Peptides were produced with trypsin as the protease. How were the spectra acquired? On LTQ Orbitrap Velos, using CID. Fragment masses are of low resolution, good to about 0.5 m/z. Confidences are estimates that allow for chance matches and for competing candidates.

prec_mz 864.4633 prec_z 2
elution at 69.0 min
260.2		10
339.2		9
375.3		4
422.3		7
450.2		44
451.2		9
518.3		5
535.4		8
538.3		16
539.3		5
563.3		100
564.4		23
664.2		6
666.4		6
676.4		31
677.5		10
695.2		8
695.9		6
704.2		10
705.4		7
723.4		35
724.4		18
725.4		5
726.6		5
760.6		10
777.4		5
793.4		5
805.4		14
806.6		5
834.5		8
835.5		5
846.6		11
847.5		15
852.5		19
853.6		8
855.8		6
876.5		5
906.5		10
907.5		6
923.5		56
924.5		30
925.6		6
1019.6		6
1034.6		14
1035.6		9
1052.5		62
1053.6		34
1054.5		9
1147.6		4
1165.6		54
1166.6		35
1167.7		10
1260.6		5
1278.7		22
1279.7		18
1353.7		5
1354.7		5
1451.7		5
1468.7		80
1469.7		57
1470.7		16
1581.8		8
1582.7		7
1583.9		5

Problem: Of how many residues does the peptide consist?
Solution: The peptide has 15 residues.

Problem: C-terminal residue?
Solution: K = lysine.

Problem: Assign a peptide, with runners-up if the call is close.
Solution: [Gln->pyro-Glu]-QPLQLLEAEGKYDIK
Chance of being right: 99%

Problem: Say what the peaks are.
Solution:
- 260.2: y2
- 375.3: y3
- 422.3: a4
- 450.2: b4
- 451.2: b4 isotope
- 535.4: a5
- 538.3: y4
- 539.3: y4 isotope
- 563.3: b5
- 564.4: b5 isotope
- 666.4: y5
- 676.4: b6
- 677.5: b6 isotope
- 704.2: y12^2
- 723.4: y6
- 724.4: y6 isotope
- 760.6: y13^2
- 777.4: a7
- 805.4: b7
- 806.6: b7 isotope
- 834.5: y7-18
- 852.5: y7
- 853.6: y7 isotope
- 876.5: b8
- 906.5: y8-17
- 907.5: y8-17 isotope
- 923.5: y8
- 924.5: y8 isotope
- 1034.6: a10 or y9-18
- 1052.5: y9
- 1053.6: y9 isotope
- 1147.6: y10-18
- 1165.6: y10
- 1166.6: y10 isotope
- 1260.6: y11-18
- 1278.7: y11
- 1279.7: y11 isotope
- 1353.7: b12
- 1354.7: b12 isotope
- 1451.7: b13-17
- 1468.7: b13
- 1469.7: b13 isotope
- 1581.8: b14
- 1582.7: b14 isotope

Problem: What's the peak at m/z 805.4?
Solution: The identity of the m/z 805.4 peak is b7: the first 7 residues (QPLQLLE), charge 1+.

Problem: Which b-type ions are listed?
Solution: b4, b5, b6, b7, b8, b12, b13 and b14.

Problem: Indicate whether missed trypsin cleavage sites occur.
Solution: Uncut after K11; total 1.